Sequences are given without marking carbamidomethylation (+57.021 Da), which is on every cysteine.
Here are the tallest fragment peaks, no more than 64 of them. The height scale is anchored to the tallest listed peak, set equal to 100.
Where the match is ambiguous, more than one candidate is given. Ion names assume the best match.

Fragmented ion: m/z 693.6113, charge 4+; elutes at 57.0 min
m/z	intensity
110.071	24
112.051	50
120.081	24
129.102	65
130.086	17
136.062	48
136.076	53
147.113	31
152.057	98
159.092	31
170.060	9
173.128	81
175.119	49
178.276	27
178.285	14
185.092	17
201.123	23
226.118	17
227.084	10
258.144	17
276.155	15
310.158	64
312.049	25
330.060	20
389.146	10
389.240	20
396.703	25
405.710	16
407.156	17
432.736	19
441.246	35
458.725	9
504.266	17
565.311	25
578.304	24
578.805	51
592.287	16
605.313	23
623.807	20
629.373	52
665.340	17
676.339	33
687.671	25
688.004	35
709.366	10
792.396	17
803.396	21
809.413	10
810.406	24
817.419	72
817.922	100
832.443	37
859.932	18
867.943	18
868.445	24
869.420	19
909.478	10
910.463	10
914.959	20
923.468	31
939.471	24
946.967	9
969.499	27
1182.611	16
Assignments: 147.113 (y1), 276.155 (y2), 389.240 (y3), 504.266 (y4), 605.313 (y5), 832.443 (y7), 969.499 (y8), 1182.611 (y10), 817.419 (y12^2+), 867.943 (y13^2+), 201.123 (b2), 709.366 (b6), 810.406 (b7), 405.710 (b7^2+), 909.478 (b8), 129.102 (y1-H2O), 130.086 (y1-NH3), 258.144 (y2-H2O), 923.468 (y14-NH3^2+), 792.396 (b7-H2O), 396.703 (b7-H2O^2+), 173.128 (a2), 665.340 (internal-PK(bio)NV), 110.071 (immonium H), 817.922 (y12^2+ 13C), 868.445 (y13^2+ 13C)
Best hit: SIKHENTVQTPK(bio)NVHNITDLEK
P(correct): 85%
Runners-up: none
Molecular formula: C119H195N35O39S; Error: +3.2 ppm; Explained intensity: 42%; Cleavages seen: 14 of 21; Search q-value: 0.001; Source protein: Proliferation marker protein Ki-67 (Mki67, E9PVX6); Location: 774-795; Species: Mus musculus; Order not shown by the fragments: S1-I2, K3-N6, P11-K12, N13-V14, N16-I17

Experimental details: The sample material stems from Mus musculus. Enzyme: trypsin. Which instrument and fragmentation? LTQ Orbitrap and HCD.